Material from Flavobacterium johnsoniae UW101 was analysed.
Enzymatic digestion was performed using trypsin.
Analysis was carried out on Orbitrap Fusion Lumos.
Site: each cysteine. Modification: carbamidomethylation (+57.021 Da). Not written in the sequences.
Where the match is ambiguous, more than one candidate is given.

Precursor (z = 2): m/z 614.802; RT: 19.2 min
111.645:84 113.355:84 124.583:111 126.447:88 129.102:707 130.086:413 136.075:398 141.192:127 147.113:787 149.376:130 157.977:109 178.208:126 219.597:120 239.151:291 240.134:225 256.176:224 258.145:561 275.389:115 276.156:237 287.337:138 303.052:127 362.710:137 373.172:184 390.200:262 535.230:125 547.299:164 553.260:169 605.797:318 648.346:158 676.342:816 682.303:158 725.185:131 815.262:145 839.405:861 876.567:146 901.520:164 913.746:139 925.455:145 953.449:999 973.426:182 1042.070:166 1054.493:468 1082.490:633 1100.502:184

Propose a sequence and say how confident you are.
VRYQEYNEK (very strong)

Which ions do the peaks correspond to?
m/z 129.102: y1-H2O
m/z 130.086: y1-NH3
m/z 136.075: immonium Y
m/z 147.113: y1
m/z 239.151: b2-NH3
m/z 256.176: b2
m/z 258.145: y2-H2O
m/z 276.156: y2
m/z 373.172: y3-NH3
m/z 390.200: y3
m/z 547.299: b4
m/z 553.260: y4
m/z 605.797: parent-H2O++
m/z 648.346: a5
m/z 676.342: b5
m/z 682.303: y5
m/z 839.405: b6
m/z 925.455: a7
m/z 953.449: b7
m/z 973.426: y7
m/z 1054.493: a8
m/z 1082.490: b8

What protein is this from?
Adenylate kinase (adk, A5FMV7), residues 145 to 153.

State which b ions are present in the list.
b2, b4, b5, b6, b7 and b8.